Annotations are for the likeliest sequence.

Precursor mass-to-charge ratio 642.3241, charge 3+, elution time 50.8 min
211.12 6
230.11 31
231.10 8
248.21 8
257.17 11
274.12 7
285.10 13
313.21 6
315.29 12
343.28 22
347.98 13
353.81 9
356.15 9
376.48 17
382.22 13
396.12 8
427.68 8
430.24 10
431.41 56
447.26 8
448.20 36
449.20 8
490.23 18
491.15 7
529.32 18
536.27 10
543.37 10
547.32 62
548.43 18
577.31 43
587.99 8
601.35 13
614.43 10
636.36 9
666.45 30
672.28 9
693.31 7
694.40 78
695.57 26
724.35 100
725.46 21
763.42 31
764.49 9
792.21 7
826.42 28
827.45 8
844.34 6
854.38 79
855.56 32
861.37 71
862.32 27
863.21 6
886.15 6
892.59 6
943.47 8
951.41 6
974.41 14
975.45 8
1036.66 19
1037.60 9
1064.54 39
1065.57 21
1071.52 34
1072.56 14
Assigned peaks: y(4) (448.20), y(5) +E (577.31), y(6) +F (724.35), y(7) +H (861.37), y(7) 2+ (431.41), y(8) +L (974.41), y(9) +P (1071.52), y(9) 2+ (536.27), b(1) +[TMT6plex]-L (343.28), b(2) +F (490.23), b(3) +G (547.32), b(3) 2+ (274.12), b(4) +F (694.40), b(5) +C[Carbamidomethyl] (854.38), b(5) 2+ (427.68), b(6) +P (951.41), b(7) +L (1064.54), b(8) 2+ +H (601.35), y(4)-H2O (430.24), y(7)-NH3 (844.34), b(3)-H2O (529.32), a(1) (315.29), a(5) (826.42), precursor-H2O 3+ (636.36), y(4) M+1 (449.20), b(2) M+1 (491.15), b(3) M+1 (548.43), b(4) M+1 (695.57), y(6) M+1 (725.46), b(5) M+1 (855.56), y(7) M+1 (862.32), y(8) M+1 (975.45), b(7) M+1 (1065.57), y(9) M+1 (1072.56)
Interpretation: [TMT6plex]-LFGFC[Carbamidomethyl]PLHFEGSER
Reliability: 99%
PTMs: a TMT 6/10/11-plex tag on the N-terminus and carbamidomethylation on C5 | Error: +0.0 ppm | Share of listed intensity explained: 74% | From protein: Macrophage mannose receptor 1 (Mrc1, Q61830) | Protein positions: 205-218 | Order not fixed by the main ion series: G11-R14

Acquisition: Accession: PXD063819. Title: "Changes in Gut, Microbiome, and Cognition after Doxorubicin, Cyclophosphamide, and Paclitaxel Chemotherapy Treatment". Sample origin: Mus musculus. Mice were treated with chemotherapy (doxorubicin, cyclophosphamide and paclitaxel) to relate intestinal inflammation, gut microbiome changes and cognitive changes. Proteins were quantified in one TMT multiplex combining treated and control samples, split into basic-pH super-fractions. Digestion: trypsin. The instrument was Orbitrap Eclipse. Low-resolution MS/MS; allow 0.5 m/z on fragment masses.